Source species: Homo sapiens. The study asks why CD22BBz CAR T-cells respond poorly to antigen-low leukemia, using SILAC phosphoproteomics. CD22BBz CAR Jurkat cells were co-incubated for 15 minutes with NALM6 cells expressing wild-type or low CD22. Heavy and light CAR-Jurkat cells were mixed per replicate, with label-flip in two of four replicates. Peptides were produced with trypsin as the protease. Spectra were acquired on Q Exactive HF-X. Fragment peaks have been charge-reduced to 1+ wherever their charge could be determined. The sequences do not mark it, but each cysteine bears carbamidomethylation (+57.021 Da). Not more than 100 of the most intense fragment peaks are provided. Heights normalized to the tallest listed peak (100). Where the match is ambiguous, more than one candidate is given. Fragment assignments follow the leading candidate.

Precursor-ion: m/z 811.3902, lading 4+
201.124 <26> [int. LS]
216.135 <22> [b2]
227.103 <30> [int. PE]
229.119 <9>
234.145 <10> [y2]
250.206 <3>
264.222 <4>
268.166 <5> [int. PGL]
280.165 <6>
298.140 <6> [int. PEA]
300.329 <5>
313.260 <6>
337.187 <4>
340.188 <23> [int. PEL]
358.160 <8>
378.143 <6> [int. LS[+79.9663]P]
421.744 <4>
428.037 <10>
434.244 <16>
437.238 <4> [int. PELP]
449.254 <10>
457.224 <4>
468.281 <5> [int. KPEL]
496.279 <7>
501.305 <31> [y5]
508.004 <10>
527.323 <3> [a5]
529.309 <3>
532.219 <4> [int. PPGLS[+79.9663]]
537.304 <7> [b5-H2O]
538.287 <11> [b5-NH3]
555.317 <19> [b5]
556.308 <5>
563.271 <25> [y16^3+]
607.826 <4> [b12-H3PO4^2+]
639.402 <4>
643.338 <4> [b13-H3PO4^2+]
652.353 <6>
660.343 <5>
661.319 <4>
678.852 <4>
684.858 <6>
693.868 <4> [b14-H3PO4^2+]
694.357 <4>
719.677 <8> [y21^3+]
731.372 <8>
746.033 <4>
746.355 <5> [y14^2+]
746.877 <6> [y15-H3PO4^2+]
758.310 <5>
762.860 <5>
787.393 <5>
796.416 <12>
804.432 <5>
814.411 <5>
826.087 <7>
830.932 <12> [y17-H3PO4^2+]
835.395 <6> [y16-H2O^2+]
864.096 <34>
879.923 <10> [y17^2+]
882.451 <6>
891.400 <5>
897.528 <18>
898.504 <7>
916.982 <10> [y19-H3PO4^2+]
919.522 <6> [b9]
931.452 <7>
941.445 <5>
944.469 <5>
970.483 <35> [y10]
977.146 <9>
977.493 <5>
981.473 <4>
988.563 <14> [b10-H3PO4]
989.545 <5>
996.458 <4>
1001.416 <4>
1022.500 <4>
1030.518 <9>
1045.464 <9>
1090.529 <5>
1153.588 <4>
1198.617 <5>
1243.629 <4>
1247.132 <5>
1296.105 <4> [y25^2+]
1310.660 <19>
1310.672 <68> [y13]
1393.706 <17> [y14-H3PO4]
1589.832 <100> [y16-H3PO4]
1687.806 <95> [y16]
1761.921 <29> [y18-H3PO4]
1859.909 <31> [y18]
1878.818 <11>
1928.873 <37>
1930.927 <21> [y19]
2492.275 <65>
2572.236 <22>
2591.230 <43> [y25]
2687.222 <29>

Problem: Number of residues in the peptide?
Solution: 31 amino acid residues.

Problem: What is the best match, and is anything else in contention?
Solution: SKPELPPGLS[+79.9663]PEATAPVT[+79.9663]PSRPEGGEPGLSK (0.99)

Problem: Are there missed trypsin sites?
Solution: No site was missed.